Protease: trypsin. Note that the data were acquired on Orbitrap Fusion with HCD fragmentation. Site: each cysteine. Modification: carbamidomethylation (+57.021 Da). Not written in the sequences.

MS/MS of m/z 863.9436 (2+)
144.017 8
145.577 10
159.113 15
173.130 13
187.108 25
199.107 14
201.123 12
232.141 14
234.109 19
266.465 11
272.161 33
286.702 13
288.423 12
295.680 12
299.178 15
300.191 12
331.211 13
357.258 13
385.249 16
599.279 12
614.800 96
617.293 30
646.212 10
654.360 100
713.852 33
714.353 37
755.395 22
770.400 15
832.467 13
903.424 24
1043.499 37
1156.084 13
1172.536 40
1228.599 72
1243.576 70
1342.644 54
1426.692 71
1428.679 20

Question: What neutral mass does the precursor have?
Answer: 1725.873 Da, which is the difference m/z − 1.00728 multiplied by 2.

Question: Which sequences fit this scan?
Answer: SIAIVAECQTPPEVGR (prob. 99%)

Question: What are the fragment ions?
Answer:
  654.360 y6+
  1243.576 y11+
  1342.644 y12+
  1172.536 y10+
  1043.499 y9+
  272.161 b3+
  755.395 y7+
  385.249 b4+
  232.141 y2+
  199.107 internal TP
  173.130 a2+
  331.211 y3+
  201.123 b2+

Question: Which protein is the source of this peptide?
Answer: Aspartate-semialdehyde dehydrogenase (asd, A0A0D8FTG2), residues 253 to 268.